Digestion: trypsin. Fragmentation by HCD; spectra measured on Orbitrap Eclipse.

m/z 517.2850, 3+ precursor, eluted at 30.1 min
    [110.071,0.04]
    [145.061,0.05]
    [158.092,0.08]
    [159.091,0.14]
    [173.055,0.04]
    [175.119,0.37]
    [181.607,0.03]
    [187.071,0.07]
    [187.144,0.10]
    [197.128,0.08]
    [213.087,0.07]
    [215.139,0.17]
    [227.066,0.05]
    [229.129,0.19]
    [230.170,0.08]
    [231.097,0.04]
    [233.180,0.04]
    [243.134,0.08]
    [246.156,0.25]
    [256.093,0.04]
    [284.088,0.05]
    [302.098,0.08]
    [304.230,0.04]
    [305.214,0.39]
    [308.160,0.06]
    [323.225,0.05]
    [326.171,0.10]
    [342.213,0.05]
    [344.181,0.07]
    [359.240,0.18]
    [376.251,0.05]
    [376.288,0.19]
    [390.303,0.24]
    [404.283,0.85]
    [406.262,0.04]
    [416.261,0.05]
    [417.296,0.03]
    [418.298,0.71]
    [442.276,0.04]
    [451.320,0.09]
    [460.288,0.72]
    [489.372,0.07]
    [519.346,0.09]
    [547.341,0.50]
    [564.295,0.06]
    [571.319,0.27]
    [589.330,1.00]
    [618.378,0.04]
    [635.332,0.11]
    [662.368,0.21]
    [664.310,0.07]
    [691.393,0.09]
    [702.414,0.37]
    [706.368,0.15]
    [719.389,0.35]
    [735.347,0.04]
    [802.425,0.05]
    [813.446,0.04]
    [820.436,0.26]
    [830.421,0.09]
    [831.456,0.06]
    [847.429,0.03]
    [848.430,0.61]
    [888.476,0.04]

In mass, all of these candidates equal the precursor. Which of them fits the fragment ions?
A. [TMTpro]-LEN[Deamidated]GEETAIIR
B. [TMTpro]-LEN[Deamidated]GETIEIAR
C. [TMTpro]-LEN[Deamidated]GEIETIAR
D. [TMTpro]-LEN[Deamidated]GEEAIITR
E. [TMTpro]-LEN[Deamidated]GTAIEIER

C, which is [TMTpro]-LEN[Deamidated]GEIETIAR. Matched ions (b and y): 9 for A, 11 for B, 13 for C, 9 for D and 8 for E.

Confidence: confident, 99%
Peaks accounted for: 175.119 = y(1) | 246.156 = y(2) | 359.240 = y(3) | 460.288 = y(4) | 589.330 = y(5) | 702.414 = y(6) | 831.456 = y(7) | 888.476 = y(8) | 418.298 = b(1) | 547.341 = b(2) | 662.368 = b(3) | 719.389 = b(4) | 848.430 = b(5) | 158.092 = y(1)-NH3 | 229.129 = y(2)-NH3 | 342.213 = y(3)-NH3 | 442.276 = y(4)-H2O | 571.319 = y(5)-H2O | 813.446 = y(7)-H2O | 830.421 = b(5)-H2O | 390.303 = a(1) | 519.346 = a(2) | 691.393 = a(4) | 820.436 = a(5) | 145.061 = internal-N[Deamidated]G-CO | 173.055 = internal-N[Deamidated]G | 187.071 = internal-GE | 187.144 = internal-TI-CO | 197.128 = internal-TI-H2O | 213.087 = internal-ET-H2O | 215.139 = internal-TI | 231.097 = internal-ET | 243.134 = internal-EI | 284.088 = internal-EN[Deamidated]G-H2O | 302.098 = internal-EN[Deamidated]G | 326.171 = internal-IET-H2O | 344.181 = internal-IET | 305.214 = cleaved tag